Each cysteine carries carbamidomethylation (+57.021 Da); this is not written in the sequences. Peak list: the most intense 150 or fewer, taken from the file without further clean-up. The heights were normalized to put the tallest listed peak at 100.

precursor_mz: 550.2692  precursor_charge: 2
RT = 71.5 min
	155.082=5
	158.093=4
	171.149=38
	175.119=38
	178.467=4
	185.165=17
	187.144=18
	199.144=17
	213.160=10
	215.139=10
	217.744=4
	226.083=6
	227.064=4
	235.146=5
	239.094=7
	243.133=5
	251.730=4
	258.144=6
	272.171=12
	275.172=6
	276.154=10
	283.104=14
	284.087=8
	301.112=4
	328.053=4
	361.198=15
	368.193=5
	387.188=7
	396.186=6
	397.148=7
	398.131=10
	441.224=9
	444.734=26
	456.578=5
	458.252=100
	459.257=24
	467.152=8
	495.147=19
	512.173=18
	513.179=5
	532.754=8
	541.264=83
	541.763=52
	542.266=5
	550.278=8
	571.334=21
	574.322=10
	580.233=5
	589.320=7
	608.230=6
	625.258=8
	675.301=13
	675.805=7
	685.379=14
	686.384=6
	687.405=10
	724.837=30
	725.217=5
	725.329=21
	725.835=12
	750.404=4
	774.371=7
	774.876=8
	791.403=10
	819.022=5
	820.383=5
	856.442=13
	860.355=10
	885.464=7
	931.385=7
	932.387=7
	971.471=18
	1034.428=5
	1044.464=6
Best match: ENGNNLPWR
Conf.: secure
Modified residues: none; Elemental formula: C47H70N16O15; Share of listed intensity explained: 48%; Neutral mass: 1098.524 Da; Order not fixed by the main ion series: E1-N2
Fragment annotation:
158.09: y1-17
175.12: y1
226.08: b2-18
227.06: b2-17
283.10: b3-18
284.09: b3-17
301.11: b3
361.20: y2
397.15: b4-18
398.13: b4-17
441.22: y3-17
458.25: y3
459.26: y3 iso1
512.17: b5-17
513.18: b5-17 iso1
541.26: prec-18^2
541.76: prec-18^2 iso1
542.27: prec-18^2 iso2
571.33: y4
625.26: b6-17
685.38: y5
686.38: y5 iso1
856.44: y7

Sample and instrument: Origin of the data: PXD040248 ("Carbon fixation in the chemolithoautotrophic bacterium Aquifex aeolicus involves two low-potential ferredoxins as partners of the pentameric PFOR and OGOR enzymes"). This sample is of Aquifex aeolicus origin. The sample: strain: VF5; material: cells; medium: SME mineral medium with H2/CO2 and thiosulfate; time: late exponential phase; extract: soluble fraction. Digestion was done with trypsin. Acquisition: HCD on Q Exactive.